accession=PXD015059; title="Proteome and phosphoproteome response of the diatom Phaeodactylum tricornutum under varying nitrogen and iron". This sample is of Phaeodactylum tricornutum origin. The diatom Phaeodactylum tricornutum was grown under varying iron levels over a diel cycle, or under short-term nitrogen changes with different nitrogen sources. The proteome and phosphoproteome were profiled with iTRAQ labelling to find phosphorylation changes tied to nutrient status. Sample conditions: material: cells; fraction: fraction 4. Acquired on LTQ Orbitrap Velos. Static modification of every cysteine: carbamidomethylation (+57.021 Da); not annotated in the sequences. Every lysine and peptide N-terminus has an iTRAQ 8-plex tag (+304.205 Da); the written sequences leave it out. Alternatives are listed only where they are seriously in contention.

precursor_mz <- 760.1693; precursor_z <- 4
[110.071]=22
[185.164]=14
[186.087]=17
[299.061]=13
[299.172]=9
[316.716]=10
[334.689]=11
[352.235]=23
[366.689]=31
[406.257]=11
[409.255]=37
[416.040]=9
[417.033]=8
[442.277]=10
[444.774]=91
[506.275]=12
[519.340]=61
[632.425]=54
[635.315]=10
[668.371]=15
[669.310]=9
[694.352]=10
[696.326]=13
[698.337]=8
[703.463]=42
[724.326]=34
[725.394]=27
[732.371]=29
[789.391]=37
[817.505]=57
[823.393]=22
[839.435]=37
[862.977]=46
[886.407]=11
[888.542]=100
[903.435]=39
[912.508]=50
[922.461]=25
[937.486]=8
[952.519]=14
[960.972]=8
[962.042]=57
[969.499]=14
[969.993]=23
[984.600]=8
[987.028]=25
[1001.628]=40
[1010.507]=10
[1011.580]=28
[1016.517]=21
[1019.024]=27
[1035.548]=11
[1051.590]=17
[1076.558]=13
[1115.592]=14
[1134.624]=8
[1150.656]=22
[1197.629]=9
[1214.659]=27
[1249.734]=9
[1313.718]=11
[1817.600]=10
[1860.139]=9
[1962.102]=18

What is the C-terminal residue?
R, that is, arginine.

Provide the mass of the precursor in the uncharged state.
3036.648 Da, from (m/z − 1.00728) × 4.

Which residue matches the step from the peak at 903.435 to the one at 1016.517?
Here the gap is 113.082, a match for leucine or isoleucine (L/I) with its residue mass of 113.084.

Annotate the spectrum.
ion	m/z
y4+	506.275
y5+	635.315
y6+	732.371
y6++	366.689
y7+	789.391
y8+	903.435
y9+	1016.517
y10+	1115.592
y11+	1214.659
y12+	1313.718
y18++	969.499
y19++	1019.024
b1+	406.257
b2+	519.340
b3+	632.425
b4+	703.463
b5+	817.505
b6+	888.542
b7+	1001.628
b14++	862.977
b15++	912.508
b16++	962.042
b17++	1011.580
y4-CH4SO+	442.277
y6-CH4SO+	668.371
y6-CH4SO++	334.689
y7-CH4SO+	725.394
y8-CH4SO+	839.435
y8-NH3+	886.407
y9-CH4SO+	952.519
y10-CH4SO+	1051.590
y11-CH4SO+	1150.656
y11-NH3+	1197.629
y12-CH4SO+	1249.734
y18-CH4SO++	937.486
y18-NH3++	960.972
y19-CH4SO++	987.028
y19-NH3++	1010.507
b7-NH3+	984.600
int. AN	186.087
int. IAN	299.172
immonium H	110.071
y18++ isotope	969.993

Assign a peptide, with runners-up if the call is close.
TLIANALVEETGAHVVVINGPEIM(ox)AR
Probability: 0.99